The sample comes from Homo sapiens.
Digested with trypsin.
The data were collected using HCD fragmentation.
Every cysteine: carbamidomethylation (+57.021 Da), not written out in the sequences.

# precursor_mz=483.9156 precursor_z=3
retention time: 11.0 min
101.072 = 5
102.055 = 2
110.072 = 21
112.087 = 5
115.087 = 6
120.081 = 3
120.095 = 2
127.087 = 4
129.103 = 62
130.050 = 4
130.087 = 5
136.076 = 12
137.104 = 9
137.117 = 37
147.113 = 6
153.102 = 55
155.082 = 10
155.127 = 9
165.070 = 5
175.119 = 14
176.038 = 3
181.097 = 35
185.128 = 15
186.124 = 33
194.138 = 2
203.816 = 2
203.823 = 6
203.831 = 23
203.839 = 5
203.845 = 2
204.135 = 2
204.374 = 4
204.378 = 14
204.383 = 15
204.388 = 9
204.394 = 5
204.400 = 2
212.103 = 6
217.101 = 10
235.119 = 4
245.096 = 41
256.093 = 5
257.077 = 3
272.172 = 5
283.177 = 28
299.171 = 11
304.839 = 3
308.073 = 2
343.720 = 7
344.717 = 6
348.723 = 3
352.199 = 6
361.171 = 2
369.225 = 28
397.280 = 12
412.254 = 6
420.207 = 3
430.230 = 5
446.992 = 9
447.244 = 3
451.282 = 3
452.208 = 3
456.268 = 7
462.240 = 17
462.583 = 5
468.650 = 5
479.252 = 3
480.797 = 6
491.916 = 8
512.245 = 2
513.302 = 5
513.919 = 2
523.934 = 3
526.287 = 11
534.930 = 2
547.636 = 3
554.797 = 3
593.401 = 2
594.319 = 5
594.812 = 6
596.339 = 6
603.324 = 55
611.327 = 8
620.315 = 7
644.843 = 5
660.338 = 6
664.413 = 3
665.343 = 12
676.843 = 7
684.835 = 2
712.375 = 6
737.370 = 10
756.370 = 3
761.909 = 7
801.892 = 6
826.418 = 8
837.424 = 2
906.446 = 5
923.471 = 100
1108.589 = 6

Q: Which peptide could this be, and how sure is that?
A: PM[+15.9949]PGKPNTQNPPR (confident)

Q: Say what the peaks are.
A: 101.072 -> imm Q, 112.087 -> imm R-NH3, 175.119 -> y1, 181.097 -> b2-CH4SO, 217.101 -> a2, 245.096 -> b2, 272.172 -> y2, 283.177 -> PGK internal, 352.199 -> y3-NH3, 361.171 -> b7-NH3(2+), 369.225 -> y3, 420.207 -> b8(2+), 462.240 -> y8(2+), 462.583 -> precursor-CH4SO(3+), 526.287 -> y9(2+), 554.797 -> y10(2+), 594.319 -> y11-H2O(2+), 594.812 -> y11-NH3(2+), 603.324 -> y11(2+), 611.327 -> y5, 644.843 -> y12-CH4SO(2+), 676.843 -> y12(2+), 712.375 -> y6, 826.418 -> y7, 906.446 -> y8-NH3, 923.471 -> y8, 1108.589 -> y10

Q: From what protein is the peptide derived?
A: Transport and Golgi organization protein 1 homolog (MIA3, Q5JRA6), residues 1645 to 1657.

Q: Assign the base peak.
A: m/z: 923.471 | Ion: y8 | Description: the last 8 residues (PNTQNPPR), charge 1+